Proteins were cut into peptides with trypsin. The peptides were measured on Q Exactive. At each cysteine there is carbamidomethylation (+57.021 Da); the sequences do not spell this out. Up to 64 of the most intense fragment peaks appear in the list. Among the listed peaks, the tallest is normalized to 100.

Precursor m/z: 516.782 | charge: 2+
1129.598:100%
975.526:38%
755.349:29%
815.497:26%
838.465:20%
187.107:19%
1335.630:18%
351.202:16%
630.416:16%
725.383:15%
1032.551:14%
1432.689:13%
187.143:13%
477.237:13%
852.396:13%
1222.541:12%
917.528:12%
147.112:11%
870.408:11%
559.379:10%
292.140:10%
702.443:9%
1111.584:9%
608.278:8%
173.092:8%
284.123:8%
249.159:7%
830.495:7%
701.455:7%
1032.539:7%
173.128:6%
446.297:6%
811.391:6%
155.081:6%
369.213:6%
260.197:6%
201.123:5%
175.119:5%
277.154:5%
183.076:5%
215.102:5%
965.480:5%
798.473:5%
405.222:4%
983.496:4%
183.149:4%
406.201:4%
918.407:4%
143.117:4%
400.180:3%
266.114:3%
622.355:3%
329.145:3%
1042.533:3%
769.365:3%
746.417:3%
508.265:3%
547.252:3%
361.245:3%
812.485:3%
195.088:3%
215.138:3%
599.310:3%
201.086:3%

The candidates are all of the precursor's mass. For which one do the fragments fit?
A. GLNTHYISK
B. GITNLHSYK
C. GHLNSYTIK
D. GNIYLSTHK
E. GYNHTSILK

Chosen: C (GHLNSYTIK).

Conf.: very likely
Assigned peaks: y8 at 975.526, b7-H2O at 755.349, y7 at 838.465, y6 at 725.383, precursor at 1032.551, y1 at 147.112, y2 at 260.197, precursor-NH3++ at 508.265, y3 at 361.245, b2 at 195.088